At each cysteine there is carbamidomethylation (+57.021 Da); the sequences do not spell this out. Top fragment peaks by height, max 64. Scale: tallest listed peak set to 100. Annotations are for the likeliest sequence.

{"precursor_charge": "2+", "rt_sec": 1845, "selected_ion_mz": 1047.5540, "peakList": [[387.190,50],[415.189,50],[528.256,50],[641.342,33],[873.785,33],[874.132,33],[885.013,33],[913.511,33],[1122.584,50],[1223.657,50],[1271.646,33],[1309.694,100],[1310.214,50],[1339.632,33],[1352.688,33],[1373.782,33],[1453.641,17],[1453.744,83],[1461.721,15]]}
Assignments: 528.26 [b4], 641.34 [b5], 1453.74 [b12]
What it could be:
#1 HFKDLDKLDILDLYMSK, 60%

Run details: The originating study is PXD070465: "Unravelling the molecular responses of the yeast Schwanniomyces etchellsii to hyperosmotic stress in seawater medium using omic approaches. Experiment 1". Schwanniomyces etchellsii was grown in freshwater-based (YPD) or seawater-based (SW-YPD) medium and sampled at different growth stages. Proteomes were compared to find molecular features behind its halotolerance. Conditions of this sample: organism: Schwanniomyces etchellsii; strain: CECT 11406; material: yeast cells. The sample was digested using trypsin. Which instrument? TripleTOF 6600+.